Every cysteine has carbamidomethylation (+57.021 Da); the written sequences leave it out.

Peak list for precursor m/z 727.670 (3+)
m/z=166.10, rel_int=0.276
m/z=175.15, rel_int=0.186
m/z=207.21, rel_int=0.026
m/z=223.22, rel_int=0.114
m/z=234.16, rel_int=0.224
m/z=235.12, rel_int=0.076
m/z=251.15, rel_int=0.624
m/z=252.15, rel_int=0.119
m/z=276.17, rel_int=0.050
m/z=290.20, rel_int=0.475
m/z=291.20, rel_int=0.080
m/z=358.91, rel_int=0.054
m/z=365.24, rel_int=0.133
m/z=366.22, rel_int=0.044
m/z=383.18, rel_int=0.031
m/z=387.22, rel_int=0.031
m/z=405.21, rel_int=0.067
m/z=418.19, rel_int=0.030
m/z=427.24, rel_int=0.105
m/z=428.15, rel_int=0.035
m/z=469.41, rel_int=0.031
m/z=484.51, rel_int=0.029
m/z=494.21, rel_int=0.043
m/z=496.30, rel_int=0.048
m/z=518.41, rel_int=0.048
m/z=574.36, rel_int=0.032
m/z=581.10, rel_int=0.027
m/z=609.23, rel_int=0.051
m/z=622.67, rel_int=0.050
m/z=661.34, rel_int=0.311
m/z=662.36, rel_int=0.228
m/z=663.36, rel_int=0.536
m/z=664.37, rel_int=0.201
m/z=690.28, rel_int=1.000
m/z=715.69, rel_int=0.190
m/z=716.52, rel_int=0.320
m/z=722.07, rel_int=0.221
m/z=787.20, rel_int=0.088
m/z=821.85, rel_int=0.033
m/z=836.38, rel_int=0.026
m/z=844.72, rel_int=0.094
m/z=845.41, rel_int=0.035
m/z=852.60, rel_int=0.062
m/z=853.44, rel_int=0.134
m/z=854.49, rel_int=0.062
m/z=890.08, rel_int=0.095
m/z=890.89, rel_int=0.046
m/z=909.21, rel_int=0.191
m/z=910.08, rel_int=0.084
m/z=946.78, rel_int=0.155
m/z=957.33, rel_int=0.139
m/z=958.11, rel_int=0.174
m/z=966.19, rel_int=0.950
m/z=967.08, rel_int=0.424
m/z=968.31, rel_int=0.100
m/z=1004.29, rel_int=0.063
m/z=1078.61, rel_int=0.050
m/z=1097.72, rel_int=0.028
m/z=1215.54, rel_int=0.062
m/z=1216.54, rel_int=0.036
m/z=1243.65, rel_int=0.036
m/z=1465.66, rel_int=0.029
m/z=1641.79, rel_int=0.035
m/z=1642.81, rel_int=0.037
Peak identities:
175.15	y1
223.22	a2
234.16	b2-17
251.15	b2
290.20	y2
358.91	y6^2
365.24	b3
366.22	b3 M+1
387.22	y3-18
405.21	y3
427.24	y7^2
494.21	b4
518.41	y4
609.23	b5
690.28	y17^3
716.52	y6
722.07	parent-18^3
787.20	y13^2
836.38	y7-17
844.72	y14^2
853.44	y7
854.49	y7 M+1
909.21	y15^2
946.78	b16^2
966.19	y16^2
1078.61	y9-18
1243.65	y10
1465.66	b12
Candidate peptides: {"IHNEDNSQFKDHPTLN[Deamidated]DR": "almost certain"}
Calculated monoisotopic mass: 2179.9883 Da | Bond coverage: 12 of 17 | Protein: Serine/threonine-protein kinase tousled-like 2 (TLK2, Q86UE8) | Residues: 444-461 | Observed mass: 2179.988 Da

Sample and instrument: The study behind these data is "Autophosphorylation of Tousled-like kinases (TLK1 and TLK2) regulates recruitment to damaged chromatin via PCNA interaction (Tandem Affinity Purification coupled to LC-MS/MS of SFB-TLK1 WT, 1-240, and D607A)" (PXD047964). Taxonomy: Homo sapiens. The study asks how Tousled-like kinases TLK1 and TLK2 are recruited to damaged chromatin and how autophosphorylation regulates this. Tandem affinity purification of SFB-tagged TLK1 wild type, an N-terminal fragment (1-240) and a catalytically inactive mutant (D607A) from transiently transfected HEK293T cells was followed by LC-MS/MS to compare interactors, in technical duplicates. The sample: strain: HEK293T; material: cells; treatment: tandem affinity purification with SFB-TLK1 bait; extract: streptavidin and S-protein affinity purified complexes. For digestion, trypsin was used. Mass spectrometer used: Orbitrap Fusion Lumos. MS2 resolution: low (0.5 m/z tolerance).